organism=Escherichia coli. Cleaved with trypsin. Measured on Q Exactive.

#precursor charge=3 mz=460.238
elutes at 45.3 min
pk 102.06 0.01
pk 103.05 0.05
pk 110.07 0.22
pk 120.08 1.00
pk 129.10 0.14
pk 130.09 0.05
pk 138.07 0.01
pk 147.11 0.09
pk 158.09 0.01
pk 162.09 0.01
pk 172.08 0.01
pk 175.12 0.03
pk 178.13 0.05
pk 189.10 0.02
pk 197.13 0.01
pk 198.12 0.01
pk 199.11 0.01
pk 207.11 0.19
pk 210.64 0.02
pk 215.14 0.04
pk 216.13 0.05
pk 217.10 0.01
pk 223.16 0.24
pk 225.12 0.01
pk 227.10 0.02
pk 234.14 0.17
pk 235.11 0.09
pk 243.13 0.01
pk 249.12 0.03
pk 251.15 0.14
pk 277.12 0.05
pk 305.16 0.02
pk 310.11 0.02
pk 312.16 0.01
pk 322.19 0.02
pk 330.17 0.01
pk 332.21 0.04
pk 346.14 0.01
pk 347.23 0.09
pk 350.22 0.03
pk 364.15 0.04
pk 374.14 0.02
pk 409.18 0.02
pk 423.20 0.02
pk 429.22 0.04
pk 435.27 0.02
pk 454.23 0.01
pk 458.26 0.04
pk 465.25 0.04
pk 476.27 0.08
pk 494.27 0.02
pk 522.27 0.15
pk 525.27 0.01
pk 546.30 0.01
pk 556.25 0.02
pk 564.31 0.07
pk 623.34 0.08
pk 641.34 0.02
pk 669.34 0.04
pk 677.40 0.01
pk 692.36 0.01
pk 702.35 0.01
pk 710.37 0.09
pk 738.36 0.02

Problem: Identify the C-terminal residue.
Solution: Residue: lysine (K).

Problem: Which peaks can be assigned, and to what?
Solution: y1 = 147.11; y2 = 234.14; y3 = 347.23; y4 = 476.27; y5 = 623.34; y6 = 710.37; b2 = 251.15; b3 = 350.22; b4 = 465.25; b5 = 522.27; b6 = 669.34; y1-18 = 129.10; y1-17 = 130.09; y2-18 = 216.13; y4-18 = 458.26; y6-18 = 692.36; b3-18 = 332.21; b7-18 = 738.36; a2 = 223.16; a5 = 494.27; a6 = 641.34; precursor-18(3+) = 454.23; internal FS-28 = 207.11; internal EL-28 = 215.14; internal FS-18 = 217.10; internal EL-18 = 225.12; internal FS = 235.11; internal EL = 243.13; internal FE-28 = 249.12; internal FE = 277.12; internal ELS-18 = 312.16; internal ELS = 330.17; internal SFE-18 = 346.14; internal SFE = 364.15; imm E = 102.06; imm H = 110.07; imm F = 120.08

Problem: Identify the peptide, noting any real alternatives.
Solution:
#1 HIVDGFSFELSK 99%
Likely interfering peptide: SKPEM[Oxidation]LIELFR, charge 3, m/z 460.25; its peaks: y1 = 175.12; y2 = 322.19; y3 = 435.27; y4 = 564.31; y5 = 677.40; b6 = 702.35